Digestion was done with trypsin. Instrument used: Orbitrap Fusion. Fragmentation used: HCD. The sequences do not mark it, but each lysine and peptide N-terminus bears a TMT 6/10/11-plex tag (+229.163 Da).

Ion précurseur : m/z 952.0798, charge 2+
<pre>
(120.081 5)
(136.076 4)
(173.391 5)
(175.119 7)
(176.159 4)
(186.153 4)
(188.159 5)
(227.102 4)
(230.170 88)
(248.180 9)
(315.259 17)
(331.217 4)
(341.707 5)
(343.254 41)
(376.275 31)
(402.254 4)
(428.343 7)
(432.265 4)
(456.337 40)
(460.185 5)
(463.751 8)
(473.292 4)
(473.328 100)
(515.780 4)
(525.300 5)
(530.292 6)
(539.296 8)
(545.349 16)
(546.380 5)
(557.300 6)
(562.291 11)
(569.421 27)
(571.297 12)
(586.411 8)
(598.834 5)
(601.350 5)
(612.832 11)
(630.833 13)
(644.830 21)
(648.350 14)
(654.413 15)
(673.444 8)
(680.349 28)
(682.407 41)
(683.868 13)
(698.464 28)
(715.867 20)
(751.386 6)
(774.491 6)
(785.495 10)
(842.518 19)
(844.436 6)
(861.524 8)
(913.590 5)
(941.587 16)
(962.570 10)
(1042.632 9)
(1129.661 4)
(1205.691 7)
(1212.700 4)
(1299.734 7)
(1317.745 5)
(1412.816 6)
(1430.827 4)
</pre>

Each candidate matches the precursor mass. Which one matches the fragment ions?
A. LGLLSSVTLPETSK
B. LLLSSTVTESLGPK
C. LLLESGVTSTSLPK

C - LLLESGVTSTSLPK. Count the b and y ions that match: 2 for A, 6 for B and 19 for C.

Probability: 99%
Labelled peaks: 473.33 (y2) | 230.17 (tag ion) | 343.25 (b1) | 456.34 (b2) | 376.28 (y1) | 698.46 (b4) | 569.42 (b3) | 842.52 (b6) | 315.26 (a1) | 941.59 (b7) | 785.50 (b5) | 962.57 (y7) | 1042.63 (b8) | 673.44 (y4) | 586.41 (y3) | 861.52 (y6) | 1299.73 (b11-H2O) | 1205.69 (y10) | 428.34 (a2) | 1412.82 (b12-H2O) | 774.49 (y5) | 913.59 (a7) | 1317.75 (b11) | 1129.66 (b9) | 1212.70 (b10-H2O) | 1430.83 (b12)